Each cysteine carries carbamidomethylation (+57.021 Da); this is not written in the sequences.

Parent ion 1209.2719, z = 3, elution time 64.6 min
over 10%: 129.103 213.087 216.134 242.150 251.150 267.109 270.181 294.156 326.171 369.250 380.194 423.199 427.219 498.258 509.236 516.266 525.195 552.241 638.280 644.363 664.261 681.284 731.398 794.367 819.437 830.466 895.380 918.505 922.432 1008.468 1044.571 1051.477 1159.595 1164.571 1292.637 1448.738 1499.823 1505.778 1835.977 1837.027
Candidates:
1. (carb)-LHEEEIQELQAQIQEQHVQIDVDVSKPDLTA - 99%
Formula: C155H249N43O57
Monoisotopic mass: 3624.7907 Da
Precursor error: +0.9 ppm
Taxon: Homo sapiens
Neutral mass: 3624.794 Da
Order not shown by the fragments: L1-H2, A11-H17, V18-I20, V22-D23, P27-A31
Marked peaks: a1 at 129.103, PD internal at 213.087, SK internal at 216.134, IQ internal at 242.150, HE internal at 267.109, b2 at 294.156, PDL internal at 326.171, b3 at 423.199, PDLT internal at 427.219, y5-H2O at 498.258, y5 at 516.266, HEEE internal at 525.195, b4 at 552.241, y6 at 644.363, b5 at 681.284, y7 at 731.398, b6 at 794.367, y8 at 830.466, b7 at 922.432, y10 at 1044.571, b8 at 1051.477, y11 at 1159.595, b9 at 1164.571, b10 at 1292.637, y14 at 1499.823

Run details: In terms of species, the sample is from Homo sapiens. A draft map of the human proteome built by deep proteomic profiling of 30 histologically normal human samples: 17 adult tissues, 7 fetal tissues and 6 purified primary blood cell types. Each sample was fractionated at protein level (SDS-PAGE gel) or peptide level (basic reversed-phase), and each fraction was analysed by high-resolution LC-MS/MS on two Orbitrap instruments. Conditions of this sample: clinical group: histologically normal; time: adult; material: monocytes; extract: basic reversed-phase peptide fractionation; method: basic reversed-phase fractionation, LTQ Orbitrap Elite; fraction: 06. Tandem mass spectra were obtained by HCD.